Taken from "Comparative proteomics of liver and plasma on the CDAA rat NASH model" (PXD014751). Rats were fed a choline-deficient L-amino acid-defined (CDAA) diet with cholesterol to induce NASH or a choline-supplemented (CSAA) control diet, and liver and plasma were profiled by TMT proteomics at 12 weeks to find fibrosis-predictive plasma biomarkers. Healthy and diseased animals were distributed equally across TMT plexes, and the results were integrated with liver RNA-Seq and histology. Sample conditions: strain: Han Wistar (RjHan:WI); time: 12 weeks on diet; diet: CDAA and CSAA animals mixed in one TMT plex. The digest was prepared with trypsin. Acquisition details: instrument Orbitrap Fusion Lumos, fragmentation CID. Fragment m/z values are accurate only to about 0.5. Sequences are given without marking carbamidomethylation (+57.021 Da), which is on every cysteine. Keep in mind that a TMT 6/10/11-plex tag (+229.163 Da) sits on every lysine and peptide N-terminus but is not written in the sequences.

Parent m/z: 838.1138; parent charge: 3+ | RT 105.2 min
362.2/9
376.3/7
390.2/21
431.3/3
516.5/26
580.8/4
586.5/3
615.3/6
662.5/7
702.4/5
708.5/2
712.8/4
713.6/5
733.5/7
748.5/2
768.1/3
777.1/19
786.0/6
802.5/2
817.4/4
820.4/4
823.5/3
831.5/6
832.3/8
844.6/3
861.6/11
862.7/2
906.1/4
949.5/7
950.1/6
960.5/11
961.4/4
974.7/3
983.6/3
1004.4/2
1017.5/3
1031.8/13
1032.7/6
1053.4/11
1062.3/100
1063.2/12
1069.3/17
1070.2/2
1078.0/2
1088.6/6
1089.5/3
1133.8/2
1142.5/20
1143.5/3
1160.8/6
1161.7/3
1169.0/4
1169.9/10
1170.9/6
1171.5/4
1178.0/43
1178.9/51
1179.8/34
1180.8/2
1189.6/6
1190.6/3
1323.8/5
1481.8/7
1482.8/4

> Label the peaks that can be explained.
376.3 -> y1 +K | 733.5 -> y2 +K | 861.6 -> y3 +Q | 431.3 -> y3^2 | 974.7 -> y4 +I | 1031.8 -> y5 +G | 516.5 -> y5^2 | 1160.8 -> y6 +E | 1323.8 -> y7 +Y | 662.5 -> y7^2 | 712.8 -> y8^2 +T | 748.5 -> y9^2 +A | 777.1 -> y10^2 +G | 906.1 -> y12^2 +EE | 949.5 -> y13^2 +S | 1062.3 -> y15^2 +PQ | 390.2 -> b1 +C | 615.3 -> b3 +PQ | 702.4 -> b4 +S | 831.5 -> b5 +E | 960.5 -> b6 +E | 1017.5 -> b7 +G | 1088.6 -> b8 +A | 1189.6 -> b9 +T | 1481.8 -> b11 +YE | 1069.3 -> b15^2 | 844.6 -> y3-17 | 1053.4 -> y15-18^2 | 1171.5 -> b9-18 | 817.4 -> b13-18^2 | 362.2 -> a1 | 862.7 -> y3 13C | 961.4 -> b6 13C | 1032.7 -> y5 13C | 1089.5 -> b8 13C | 1161.7 -> y6 13C | 1190.6 -> b9 13C | 1482.8 -> b11 13C

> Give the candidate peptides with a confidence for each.
1. CPQSEEGATYEGIQKK | 0.99